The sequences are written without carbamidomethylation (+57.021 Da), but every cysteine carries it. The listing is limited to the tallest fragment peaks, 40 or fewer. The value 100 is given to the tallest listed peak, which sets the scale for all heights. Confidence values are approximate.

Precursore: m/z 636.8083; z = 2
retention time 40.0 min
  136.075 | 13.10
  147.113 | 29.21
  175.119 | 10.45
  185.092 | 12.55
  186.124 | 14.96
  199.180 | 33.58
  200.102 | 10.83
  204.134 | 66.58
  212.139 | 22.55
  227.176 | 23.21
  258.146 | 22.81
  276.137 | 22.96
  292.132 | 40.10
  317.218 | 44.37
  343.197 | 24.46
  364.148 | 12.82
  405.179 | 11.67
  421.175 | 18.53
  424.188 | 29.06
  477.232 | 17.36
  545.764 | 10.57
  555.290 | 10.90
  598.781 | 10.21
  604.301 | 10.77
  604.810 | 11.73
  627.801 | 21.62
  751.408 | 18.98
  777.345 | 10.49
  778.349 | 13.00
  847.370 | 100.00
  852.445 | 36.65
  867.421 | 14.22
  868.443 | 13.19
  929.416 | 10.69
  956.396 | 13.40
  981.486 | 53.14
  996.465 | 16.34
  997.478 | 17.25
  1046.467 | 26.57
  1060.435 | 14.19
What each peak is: 147.113 (y1+); 204.134 (y2+); 317.218 (y3+); 852.445 (y8+); 981.486 (y9+); 555.290 (y10++); 292.132 (b2+); 421.175 (b3+); 956.396 (b8+); 186.124 (y2-H2O+); 627.801 (p-H2O++); 258.146 (int. KE); 364.148 (int. EAY); 477.232 (int. EAYL); 136.075 (imm. Y)
Suggested sequence: M(diox)KETAEAYLGK
ID confidence: 0.90
Modifications: dioxidation on M1 | Molecular formula: C54H89N13O20S | Precursor error: -3.7 ppm | Precursor neutral mass: 1271.602 Da | Order not shown by the fragments: T4-Y8

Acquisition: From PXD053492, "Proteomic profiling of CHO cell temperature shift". Organism(s): Cricetulus griseus. Experimental condition: strain: CHO-K1 (monoclonal antibody producing); material: cells; medium: SFM-II; treatment: temperature shift to 31 °C. Cleaved with trypsin. Instrument: Orbitrap Eclipse (fragmentation by HCD).